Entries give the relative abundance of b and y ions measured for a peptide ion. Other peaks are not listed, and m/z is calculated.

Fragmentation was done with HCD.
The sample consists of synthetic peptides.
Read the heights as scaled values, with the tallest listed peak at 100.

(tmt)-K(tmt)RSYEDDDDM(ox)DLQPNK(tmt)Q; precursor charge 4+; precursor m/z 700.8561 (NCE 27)
```
x=147.076, ab=3, label=y1;
x=358.219, ab=53, label=y4 2+;
x=413.236, ab=5, label=b6 3+;
x=422.248, ab=3, label=y5 2+;
x=489.921, ab=1, label=b8 3+;
x=504.334, ab=4, label=y2;
x=528.263, ab=2, label=b9 3+;
x=577.275, ab=3, label=b10 3+;
x=615.617, ab=56, label=b11 3+;
x=618.377, ab=5, label=y3;
x=619.351, ab=4, label=b6 2+;
x=653.312, ab=27, label=b12 3+;
x=676.864, ab=3, label=b7 2+;
x=695.998, ab=58, label=b13 3+;
x=715.430, ab=100, label=y4;
x=734.378, ab=4, label=b8 2+;
x=791.891, ab=6, label=b9 2+;
x=843.489, ab=6, label=y5;
x=865.409, ab=5, label=b10 2+;
x=885.449, ab=1, label=b16 3+;
x=922.922, ab=30, label=b11 2+;
x=979.464, ab=21, label=b12 2+;
x=1043.494, ab=23, label=b13 2+
```

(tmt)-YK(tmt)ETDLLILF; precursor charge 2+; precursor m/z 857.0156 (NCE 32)
```
x=166.086, ab=1, label=y1;
x=279.170, ab=5, label=y2;
x=548.308, ab=27, label=b5 2+;
x=604.850, ab=32, label=b6 2+;
x=660.902, ab=8, label=y9 2+;
x=661.392, ab=100, label=b7 2+;
x=717.934, ab=73, label=b8 2+;
x=774.476, ab=20, label=b9 2+;
x=1095.609, ab=2, label=b5;
x=1208.693, ab=2, label=b6;
x=1321.777, ab=5, label=b7;
x=1434.861, ab=2, label=b8
```

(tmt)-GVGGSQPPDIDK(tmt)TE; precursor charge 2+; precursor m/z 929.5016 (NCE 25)
```
x=287.192, ab=5, label=b1;
x=386.260, ab=21, label=b2;
x=443.282, ab=7, label=b3;
x=500.303, ab=5, label=b4;
x=572.308, ab=5, label=y8 2+;
x=587.335, ab=15, label=b5;
x=606.366, ab=82, label=y3;
x=715.394, ab=100, label=b6;
x=721.393, ab=9, label=y4;
x=805.451, ab=25, label=b12 2+;
x=812.446, ab=5, label=b7;
x=834.477, ab=51, label=y5;
x=855.975, ab=35, label=b13 2+;
x=1024.526, ab=40, label=b9;
x=1137.610, ab=4, label=b10;
x=1143.609, ab=57, label=y8;
x=1252.637, ab=33, label=b11;
x=1271.668, ab=3, label=y9;
x=1472.743, ab=6, label=y12
```

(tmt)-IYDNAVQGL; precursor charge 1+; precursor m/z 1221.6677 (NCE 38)
```
x=132.102, ab=2, label=y1;
x=317.182, ab=1, label=y3;
x=343.254, ab=62, label=b1;
x=506.318, ab=21, label=b2;
x=621.345, ab=100, label=b3;
x=735.387, ab=82, label=b4;
x=806.425, ab=66, label=b5;
x=905.493, ab=19, label=b6;
x=1033.552, ab=6, label=b7;
x=1090.573, ab=2, label=b8
```

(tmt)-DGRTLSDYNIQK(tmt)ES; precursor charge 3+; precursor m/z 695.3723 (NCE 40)
```
x=279.664, ab=8, label=b3 2+;
x=330.187, ab=5, label=b4 2+;
x=345.197, ab=15, label=b1;
x=386.729, ab=2, label=b5 2+;
x=402.219, ab=2, label=b2;
x=430.245, ab=4, label=b6 2+;
x=487.759, ab=100, label=b7 2+;
x=558.320, ab=3, label=b3;
x=569.291, ab=8, label=b8 2+;
x=592.350, ab=25, label=y3;
x=613.317, ab=1, label=y8 2+;
x=626.312, ab=42, label=b9 2+;
x=682.854, ab=8, label=b10 2+;
x=720.409, ab=24, label=y4;
x=746.883, ab=9, label=b11 2+;
x=833.493, ab=10, label=y5;
x=859.484, ab=1, label=b6;
x=870.460, ab=9, label=y13 2+;
x=947.536, ab=6, label=y6;
x=974.510, ab=11, label=b7;
x=1110.599, ab=10, label=y7;
x=1225.626, ab=2, label=y8;
x=1251.617, ab=6, label=b9;
x=1364.701, ab=2, label=b10;
x=1492.759, ab=2, label=b11
```

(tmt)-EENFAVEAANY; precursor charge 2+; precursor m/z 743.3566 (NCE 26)
```
x=182.081, ab=5, label=y1;
x=296.124, ab=20, label=y2;
x=367.161, ab=4, label=y3;
x=438.198, ab=3, label=y4;
x=488.255, ab=1, label=b2;
x=567.241, ab=2, label=y5;
x=602.298, ab=9, label=b3;
x=749.367, ab=30, label=b4;
x=820.404, ab=100, label=b5;
x=919.472, ab=78, label=b6;
x=1048.515, ab=50, label=b7;
x=1119.552, ab=35, label=b8;
x=1190.589, ab=43, label=b9;
x=1304.632, ab=2, label=b10
```

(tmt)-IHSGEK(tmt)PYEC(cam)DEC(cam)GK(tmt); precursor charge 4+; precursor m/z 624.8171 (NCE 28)
```
x=240.660, ab=2, label=b2 2+;
x=284.176, ab=3, label=b3 2+;
x=297.168, ab=32, label=y3 2+;
x=312.687, ab=2, label=b4 2+;
x=343.254, ab=3, label=b1;
x=361.689, ab=4, label=y4 2+;
x=370.894, ab=14, label=b6 3+;
x=376.276, ab=14, label=y1;
x=377.208, ab=6, label=b5 2+;
x=403.245, ab=5, label=b7 3+;
x=419.202, ab=2, label=y5 2+;
x=433.297, ab=100, label=y2;
x=457.599, ab=8, label=b8 3+;
x=480.313, ab=8, label=b2;
x=499.218, ab=7, label=y6 2+;
x=500.613, ab=26, label=b9 3+;
x=553.957, ab=19, label=b10 3+;
x=555.837, ab=87, label=b6 2+;
x=563.739, ab=1, label=y7 2+;
x=567.345, ab=1, label=b3;
x=592.299, ab=79, label=b11 3+;
x=593.328, ab=82, label=y3;
x=635.314, ab=97, label=b12 3+;
x=672.985, ab=1, label=y13 3+;
x=685.895, ab=13, label=b8 2+;
x=688.657, ab=27, label=b13 3+;
x=693.797, ab=13, label=y9 2+;
x=707.664, ab=4, label=b14 3+;
x=722.370, ab=14, label=y4;
x=750.417, ab=28, label=b9 2+;
x=753.409, ab=2, label=b5;
x=830.432, ab=9, label=b10 2+;
x=837.397, ab=9, label=y5;
x=872.426, ab=2, label=y10 2+;
x=887.945, ab=18, label=b11 2+;
x=952.467, ab=22, label=b12 2+;
x=965.458, ab=1, label=y12 2+;
x=997.428, ab=4, label=y6;
x=1126.471, ab=1, label=y7
```

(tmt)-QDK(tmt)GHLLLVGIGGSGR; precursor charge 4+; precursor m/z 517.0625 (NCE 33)
```
x=175.119, ab=3, label=y1;
x=232.140, ab=1, label=y2;
x=273.653, ab=4, label=y6 2+;
x=319.172, ab=2, label=y3;
x=342.203, ab=62, label=b5 3+;
x=376.194, ab=11, label=y4;
x=379.898, ab=97, label=b6 3+;
x=415.760, ab=2, label=b3 2+;
x=417.592, ab=92, label=b7 3+;
x=433.215, ab=69, label=y5;
x=444.271, ab=8, label=b4 2+;
x=455.287, ab=32, label=b8 3+;
x=473.256, ab=5, label=b2;
x=488.310, ab=3, label=b9 3+;
x=507.317, ab=7, label=b10 3+;
x=512.801, ab=100, label=b5 2+;
x=521.324, ab=2, label=y11 2+;
x=546.299, ab=14, label=y6;
x=569.343, ab=51, label=b6 2+;
x=603.321, ab=75, label=y7;
x=625.885, ab=52, label=b7 2+;
x=682.427, ab=27, label=b8 2+;
x=702.389, ab=28, label=y8;
x=731.961, ab=5, label=b9 2+;
x=760.472, ab=11, label=b10 2+;
x=815.473, ab=12, label=y9;
x=928.557, ab=2, label=y10
```

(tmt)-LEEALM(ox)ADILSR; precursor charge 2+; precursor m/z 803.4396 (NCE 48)
```
x=175.119, ab=86, label=y1;
x=262.151, ab=21, label=y2;
x=343.254, ab=57, label=b1;
x=375.235, ab=13, label=y3;
x=472.297, ab=77, label=b2;
x=488.319, ab=69, label=y4;
x=601.339, ab=100, label=b3;
x=603.346, ab=7, label=y5;
x=672.377, ab=89, label=b4;
x=674.383, ab=10, label=y6;
x=785.461, ab=26, label=b5
```

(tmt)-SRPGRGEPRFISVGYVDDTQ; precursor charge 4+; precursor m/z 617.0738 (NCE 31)
```
x=147.076, ab=64, label=y1;
x=248.124, ab=21, label=y2;
x=323.852, ab=1, label=b7 3+;
x=392.243, ab=2, label=b5 2+;
x=420.754, ab=2, label=b6 2+;
x=485.275, ab=18, label=b7 2+;
x=494.955, ab=1, label=b11 3+;
x=523.965, ab=1, label=b12 3+;
x=556.988, ab=5, label=b13 3+;
x=575.995, ab=27, label=b14 3+;
x=630.350, ab=73, label=b15 3+;
x=663.372, ab=36, label=b16 3+;
x=701.715, ab=77, label=b17 3+;
x=740.057, ab=100, label=b18 3+;
x=773.740, ab=12, label=b19 3+;
x=863.489, ab=3, label=b14 2+;
x=945.021, ab=6, label=b15 2+
```

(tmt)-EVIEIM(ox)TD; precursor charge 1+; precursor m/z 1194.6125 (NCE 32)
```
x=359.213, ab=20, label=b1;
x=382.128, ab=1, label=y3;
x=458.281, ab=37, label=b2;
x=571.365, ab=34, label=b3;
x=700.408, ab=100, label=b4;
x=813.492, ab=52, label=b5;
x=960.527, ab=9, label=b6;
x=1061.575, ab=3, label=b7
```

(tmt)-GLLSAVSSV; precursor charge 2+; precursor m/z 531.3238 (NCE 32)
```
x=118.086, ab=9, label=y1;
x=205.118, ab=32, label=y2;
x=292.150, ab=11, label=y3;
x=400.276, ab=5, label=b2;
x=513.360, ab=10, label=b3;
x=600.392, ab=25, label=b4;
x=671.429, ab=100, label=b5;
x=770.497, ab=47, label=b6;
x=857.529, ab=20, label=b7;
x=944.561, ab=2, label=b8
```

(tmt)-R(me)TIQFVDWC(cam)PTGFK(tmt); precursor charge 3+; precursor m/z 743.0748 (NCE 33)
```
x=371.742, ab=3, label=b4 2+;
x=376.276, ab=15, label=y1;
x=389.737, ab=20, label=y5 2+;
x=445.276, ab=9, label=b5 2+;
x=469.752, ab=10, label=y6 2+;
x=494.811, ab=9, label=b6 2+;
x=523.344, ab=8, label=y2;
x=552.324, ab=100, label=b7 2+;
x=580.366, ab=28, label=y3;
x=645.364, ab=17, label=b8 2+;
x=681.413, ab=18, label=y4;
x=725.379, ab=32, label=b9 2+;
x=778.466, ab=84, label=y5;
x=824.429, ab=1, label=b11 2+;
x=889.546, ab=3, label=b5;
x=938.497, ab=11, label=y6;
x=988.614, ab=4, label=b6;
x=1103.641, ab=20, label=b7;
x=1124.576, ab=5, label=y7;
x=1239.603, ab=2, label=y8;
x=1289.720, ab=5, label=b8;
x=1449.751, ab=5, label=b9
```

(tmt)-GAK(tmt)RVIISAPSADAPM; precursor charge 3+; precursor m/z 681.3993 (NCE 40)
```
x=150.058, ab=3, label=y1;
x=247.111, ab=100, label=y2;
x=287.192, ab=1, label=b1;
x=318.148, ab=3, label=y3;
x=436.298, ab=4, label=b4 2+;
x=485.832, ab=2, label=b5 2+;
x=542.374, ab=6, label=b6 2+;
x=598.916, ab=6, label=b7 2+;
x=642.432, ab=15, label=b8 2+;
x=677.950, ab=16, label=b9 2+;
x=726.477, ab=3, label=b10 2+;
x=769.993, ab=8, label=b11 2+;
x=805.511, ab=4, label=b12 2+;
x=863.025, ab=47, label=b13 2+;
x=898.543, ab=2, label=b14 2+;
x=1354.893, ab=1, label=b9
```